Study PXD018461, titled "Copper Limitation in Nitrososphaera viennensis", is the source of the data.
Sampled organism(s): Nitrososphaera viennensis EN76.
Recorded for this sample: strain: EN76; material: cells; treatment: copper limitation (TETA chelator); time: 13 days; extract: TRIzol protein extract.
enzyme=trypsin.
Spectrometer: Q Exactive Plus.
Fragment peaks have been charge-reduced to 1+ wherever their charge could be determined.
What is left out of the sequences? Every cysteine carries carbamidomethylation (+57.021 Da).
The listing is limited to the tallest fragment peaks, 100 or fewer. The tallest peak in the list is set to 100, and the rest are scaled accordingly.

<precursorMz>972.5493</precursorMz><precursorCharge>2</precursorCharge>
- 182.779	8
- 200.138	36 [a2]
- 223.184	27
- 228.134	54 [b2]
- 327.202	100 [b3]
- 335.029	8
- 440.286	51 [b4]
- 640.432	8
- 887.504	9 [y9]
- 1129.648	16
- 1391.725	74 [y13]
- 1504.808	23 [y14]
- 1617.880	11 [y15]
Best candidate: NLVLIFDEIQAGLGRTGK (confidence 90%)
PTMs: none
Elemental formula: C87H146N24O26
Theoretical neutral mass: 1943.0840 Da
Precursor mass error: +0.0 ppm
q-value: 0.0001
Protein: Acetylornithine and succinylornithine aminotransferase (argD1, A0A060HL43)
Observed mass: 1943.084 Da
Order not shown by the fragments: N1-L2, F6-I9, Q10-K18